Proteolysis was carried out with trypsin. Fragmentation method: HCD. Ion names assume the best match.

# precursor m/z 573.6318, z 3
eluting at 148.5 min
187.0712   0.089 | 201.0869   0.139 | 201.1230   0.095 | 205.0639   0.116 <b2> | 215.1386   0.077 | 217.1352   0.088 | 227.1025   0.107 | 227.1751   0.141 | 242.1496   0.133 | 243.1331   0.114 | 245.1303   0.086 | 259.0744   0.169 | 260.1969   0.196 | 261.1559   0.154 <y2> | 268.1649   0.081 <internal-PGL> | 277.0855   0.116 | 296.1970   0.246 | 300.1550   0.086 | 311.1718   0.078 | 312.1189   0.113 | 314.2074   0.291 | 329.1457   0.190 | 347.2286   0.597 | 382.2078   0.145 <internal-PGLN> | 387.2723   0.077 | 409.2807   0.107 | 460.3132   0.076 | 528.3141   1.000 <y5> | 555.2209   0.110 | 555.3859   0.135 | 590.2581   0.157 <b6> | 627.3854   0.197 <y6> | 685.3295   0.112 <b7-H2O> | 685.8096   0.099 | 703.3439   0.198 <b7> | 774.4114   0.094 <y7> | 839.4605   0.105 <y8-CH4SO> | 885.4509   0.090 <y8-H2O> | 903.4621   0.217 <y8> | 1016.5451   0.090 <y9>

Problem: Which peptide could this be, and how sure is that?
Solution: M[Oxidation]GSIQGLIEM[Oxidation]VPGLNK (confident)

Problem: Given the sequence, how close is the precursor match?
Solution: Theoretical m/z = 573.6320, thus error = -0.4 ppm.

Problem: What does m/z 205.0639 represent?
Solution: m/z 205.0639 corresponds to b2, i.e. the first 2 residues (MG), charge 1+.

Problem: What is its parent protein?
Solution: Signal recognition particle protein (ffh, Q8KD87), residues 342 to 357.

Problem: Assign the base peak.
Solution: m/z 528.3141, ion y5, the last 5 residues (PGLNK), charge 1+.